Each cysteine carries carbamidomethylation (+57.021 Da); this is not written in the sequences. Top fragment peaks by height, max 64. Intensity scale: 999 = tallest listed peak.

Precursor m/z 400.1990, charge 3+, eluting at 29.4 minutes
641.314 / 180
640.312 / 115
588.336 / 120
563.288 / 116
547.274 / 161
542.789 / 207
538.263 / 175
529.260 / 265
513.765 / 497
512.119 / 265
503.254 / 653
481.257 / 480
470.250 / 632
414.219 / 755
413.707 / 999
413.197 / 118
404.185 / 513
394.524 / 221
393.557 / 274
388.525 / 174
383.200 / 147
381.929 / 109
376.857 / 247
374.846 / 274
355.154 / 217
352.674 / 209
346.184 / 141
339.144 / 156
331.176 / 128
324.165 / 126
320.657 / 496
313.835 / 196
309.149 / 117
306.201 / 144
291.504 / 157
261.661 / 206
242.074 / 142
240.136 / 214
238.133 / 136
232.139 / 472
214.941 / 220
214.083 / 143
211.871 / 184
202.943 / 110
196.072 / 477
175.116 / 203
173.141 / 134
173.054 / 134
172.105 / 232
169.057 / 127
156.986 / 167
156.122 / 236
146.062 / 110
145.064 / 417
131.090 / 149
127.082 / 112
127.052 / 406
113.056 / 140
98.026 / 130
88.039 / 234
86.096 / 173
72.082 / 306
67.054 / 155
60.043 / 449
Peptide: DGSLSVHVGDGR
Estimated probability: 0.99
Chemical formula: C48H79N17O19 | Monoisotopic mass: 1197.5738 Da | Explained intensity: 42% | Backbone bonds with an ion: 8 of 11 | Protein: protein-L-isoaspartate(D-aspartate) O-methyltransferase (L484_018948, W9RSM5) | Protein positions: 288-299 | Order taken from the database: D1-G2, S5-V6, G9-D10
Fragment annotation: 60.043: S immonium; 72.082: V immonium; 86.096: L/I immonium; 88.039: a1; 173.054: b2; 175.116: y1; 232.139: y2; 242.074: b3-18; 313.835: y9^3; 320.657: y6^2; 324.165: internal-SVH; 355.154: b4-18; 394.524: precursor-17^3; 404.185: y4; 413.707: y8^2; 470.250: y9^2; 503.254: y5; 513.765: y10^2; 640.312: y6

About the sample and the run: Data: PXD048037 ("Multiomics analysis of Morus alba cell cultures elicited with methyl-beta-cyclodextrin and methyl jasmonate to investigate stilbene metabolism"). Derived from Morus alba. Sample details: material: suspension culture cells; extract: total protein, phenol extraction, tryptic digest. Proteins were cut into peptides with trypsin. The fragmentation method was CID, and the measurements were made on 6550 iFunnel Q-TOF LC/MS.